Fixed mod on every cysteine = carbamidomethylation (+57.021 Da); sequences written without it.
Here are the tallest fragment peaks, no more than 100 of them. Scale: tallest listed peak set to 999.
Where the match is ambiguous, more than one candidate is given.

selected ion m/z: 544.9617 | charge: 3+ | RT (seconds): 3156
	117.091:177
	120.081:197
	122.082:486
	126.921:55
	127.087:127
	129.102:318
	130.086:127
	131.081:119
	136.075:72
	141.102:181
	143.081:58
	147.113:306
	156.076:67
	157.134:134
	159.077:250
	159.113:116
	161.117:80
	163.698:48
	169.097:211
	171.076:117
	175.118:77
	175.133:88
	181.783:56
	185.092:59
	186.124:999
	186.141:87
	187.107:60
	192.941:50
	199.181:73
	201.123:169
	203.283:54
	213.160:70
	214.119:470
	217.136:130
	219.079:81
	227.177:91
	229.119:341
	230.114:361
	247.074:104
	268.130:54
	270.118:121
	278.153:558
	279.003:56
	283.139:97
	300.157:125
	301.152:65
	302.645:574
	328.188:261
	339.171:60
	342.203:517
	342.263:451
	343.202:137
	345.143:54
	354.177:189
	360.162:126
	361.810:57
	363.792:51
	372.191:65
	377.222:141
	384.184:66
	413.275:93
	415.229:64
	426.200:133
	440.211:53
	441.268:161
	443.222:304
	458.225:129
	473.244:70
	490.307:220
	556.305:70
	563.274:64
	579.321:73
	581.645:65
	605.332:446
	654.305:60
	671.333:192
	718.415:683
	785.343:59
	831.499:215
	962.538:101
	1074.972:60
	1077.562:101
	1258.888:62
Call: NVSAAIDMLLDLVMK 99%
Mods: none
Chemical formula: C71H125N17O22S2
Monoisotopic mass: 1631.8627 Da
Share of listed intensity explained: 66%
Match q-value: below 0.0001
From protein: Ras protein Rab 27A (EmuJ_000347300, A0A068XZZ8)
Taxon: Echinococcus multilocularis
Neutral mass: 1631.863 Da
Peak annotations:
y1 +K: 147.11
y2 +M: 278.15
y3 +V: 377.22
y4 +L: 490.31
y5 +D: 605.33
y6 +L: 718.42
y7 +L: 831.50
y8 +M: 962.54
y9 +D: 1077.56
b2 +NV: 214.12
b3 +S: 301.15
b4 +A: 372.19
b5 +A: 443.22
b6 +I: 556.31
b7 +D: 671.33
y1-H2O: 129.10
y1-NH3: 130.09
b3-H2O: 283.14
b4-H2O: 354.18
b5-NH3: 426.20
b7-NH3: 654.31
b8-NH3: 785.34
a2: 186.12
a5: 415.23
int. SA-CO: 131.08
int. AA: 143.08
int. SA: 159.08
int. VS-CO: 159.11
int. VS-H2O: 169.10
int. VS: 187.11
int. LL-CO: 199.18
int. ID-CO: 201.12
int. LV: 213.16
int. DM-CO: 219.08
int. LL: 227.18
int. ID: 229.12
int. SAA: 230.11
int. DM: 247.07
int. AID: 300.16
int. DLV: 328.19
int. LLD: 342.20
int. LDLV: 441.27
int. IDML: 473.24

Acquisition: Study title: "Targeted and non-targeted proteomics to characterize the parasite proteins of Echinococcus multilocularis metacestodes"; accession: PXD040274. In terms of species, the sample is from Echinococcus multilocularis. Conditions of this sample: material: metacestode vesicle tissue; method: nanoLC C18, Q Exactive, data-dependent label-free. The sample was digested using trypsin. Note that fragmentation was by HCD.